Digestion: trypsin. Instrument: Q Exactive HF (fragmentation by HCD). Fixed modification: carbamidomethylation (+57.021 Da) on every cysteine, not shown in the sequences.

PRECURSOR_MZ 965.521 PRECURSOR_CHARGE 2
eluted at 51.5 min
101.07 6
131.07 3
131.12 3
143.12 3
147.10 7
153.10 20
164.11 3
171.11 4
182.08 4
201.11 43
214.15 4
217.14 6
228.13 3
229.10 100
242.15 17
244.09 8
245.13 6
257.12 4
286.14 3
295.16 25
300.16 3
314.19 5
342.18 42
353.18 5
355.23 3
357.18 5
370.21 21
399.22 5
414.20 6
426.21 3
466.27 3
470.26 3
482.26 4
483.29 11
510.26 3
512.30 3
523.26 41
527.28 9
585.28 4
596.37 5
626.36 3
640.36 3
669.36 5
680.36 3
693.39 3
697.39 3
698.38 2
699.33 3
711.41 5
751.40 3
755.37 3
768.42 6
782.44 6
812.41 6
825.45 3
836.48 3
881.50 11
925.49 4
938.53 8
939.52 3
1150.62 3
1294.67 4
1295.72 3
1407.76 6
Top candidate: LQQLIDAVGIENIPMIY
Conf.: 99%
Share of listed intensity explained: 46%
Bond coverage: 12 of 16
Termini: one end was not made by the enzyme
Stretches of unproven order: L1-Q2, I10-I13
Fragment annotation: 101.07 = immonium Q, 182.08 = y1, 214.15 = a2, 228.13 = internal AVG, 242.15 = b2, 286.14 = internal DAV, 295.16 = y2, 300.16 = internal IDA, 342.18 = internal IPM, 353.18 = b3-NH3, 355.23 = internal QLI, 357.18 = internal IEN, 370.21 = b3, 399.22 = internal IDAV, 414.20 = internal GIEN, 426.21 = y3, 466.27 = b4-NH3, 470.26 = internal QLID, 483.29 = b4, 523.26 = y4, 596.37 = b5, 693.39 = b6-H2O, 711.41 = b6, 782.44 = b7, 881.50 = b8, 938.53 = b9, 1407.76 = b13